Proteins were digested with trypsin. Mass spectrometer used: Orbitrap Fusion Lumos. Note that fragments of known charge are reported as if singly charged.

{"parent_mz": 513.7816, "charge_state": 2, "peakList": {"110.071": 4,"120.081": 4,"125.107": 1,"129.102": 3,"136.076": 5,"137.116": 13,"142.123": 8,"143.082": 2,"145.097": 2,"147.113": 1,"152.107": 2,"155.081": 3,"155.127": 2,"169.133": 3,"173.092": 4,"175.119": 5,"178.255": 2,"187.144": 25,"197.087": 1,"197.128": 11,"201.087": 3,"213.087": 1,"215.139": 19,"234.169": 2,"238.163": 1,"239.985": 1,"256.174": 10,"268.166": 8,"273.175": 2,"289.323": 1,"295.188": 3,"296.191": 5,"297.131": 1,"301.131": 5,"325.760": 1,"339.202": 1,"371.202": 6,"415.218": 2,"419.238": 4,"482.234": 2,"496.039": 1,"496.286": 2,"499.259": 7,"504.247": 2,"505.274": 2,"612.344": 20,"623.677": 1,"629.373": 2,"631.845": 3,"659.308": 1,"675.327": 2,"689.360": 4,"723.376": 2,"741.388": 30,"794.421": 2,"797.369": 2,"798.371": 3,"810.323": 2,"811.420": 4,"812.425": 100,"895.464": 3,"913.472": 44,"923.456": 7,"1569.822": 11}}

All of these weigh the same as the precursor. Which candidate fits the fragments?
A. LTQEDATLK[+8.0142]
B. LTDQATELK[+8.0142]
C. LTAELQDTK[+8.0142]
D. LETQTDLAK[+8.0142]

Result: C, LTAELQDTK[+8.0142]. Count the b and y ions that match: 4 for A, 4 for B, 10 for C and 2 for D.

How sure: 99%
Peak assignments: 137.116 y1-H2O; 145.097 int. TA-CO; 155.081 int. TA-H2O; 155.127 y1; 173.092 int. TA; 187.144 a2; 197.128 b2-H2O; 201.087 int. AE; 215.139 b2; 238.163 y2-H2O; 256.174 y2; 268.166 b3-H2O; 371.202 y3; 415.218 b4; 482.234 y4-NH3; 499.259 y4; 612.344 y5; 723.376 y6-H2O; 741.388 y6; 794.421 y7-H2O; 812.425 y7; 895.464 y8-H2O; 913.472 y8